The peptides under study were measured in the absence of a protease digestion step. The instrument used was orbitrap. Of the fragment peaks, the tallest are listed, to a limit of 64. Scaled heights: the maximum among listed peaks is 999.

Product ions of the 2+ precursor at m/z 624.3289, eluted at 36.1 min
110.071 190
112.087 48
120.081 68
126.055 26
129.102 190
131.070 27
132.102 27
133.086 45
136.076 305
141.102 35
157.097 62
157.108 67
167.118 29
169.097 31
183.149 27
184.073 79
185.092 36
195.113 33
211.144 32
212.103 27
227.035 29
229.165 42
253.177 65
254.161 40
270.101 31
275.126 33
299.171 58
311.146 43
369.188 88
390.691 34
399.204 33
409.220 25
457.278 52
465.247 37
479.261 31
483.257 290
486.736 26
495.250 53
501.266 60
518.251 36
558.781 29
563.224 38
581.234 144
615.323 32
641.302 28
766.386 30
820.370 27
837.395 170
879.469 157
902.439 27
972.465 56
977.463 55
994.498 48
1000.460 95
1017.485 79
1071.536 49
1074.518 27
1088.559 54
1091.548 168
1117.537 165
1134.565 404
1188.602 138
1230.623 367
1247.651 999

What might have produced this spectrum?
{"RPDNTGRGYVL": "99%"}

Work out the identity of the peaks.
1247.651 = parent; 136.076 = immonium Y; 837.395 = b8-17; 1091.548 = y10; 879.469 = y8; 1000.460 = b9-17; 369.188 = b3; 1017.485 = b9; 977.463 = y9-17; 112.087 = immonium R-17; 994.498 = y9; 254.161 = b2; 390.691 = b7-17(2+); 399.204 = b7(2+); 615.323 = parent-18(2+); 558.781 = b10(2+); 641.302 = b6; 132.102 = y1; 1074.518 = y10-17

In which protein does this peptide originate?
Alanine--tRNA ligase, cytoplasmic (AARS1, P49588), residues 314 to 324.

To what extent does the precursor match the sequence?
The error is +1.1 ppm relative to the theoretical m/z of 624.3282.

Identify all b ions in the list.
b2, b3, b6, b7, b9 and b10.

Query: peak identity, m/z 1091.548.
What appears at m/z 1091.548 is y10, namely the last 10 residues (PDNTGRGYVL), charge 1+.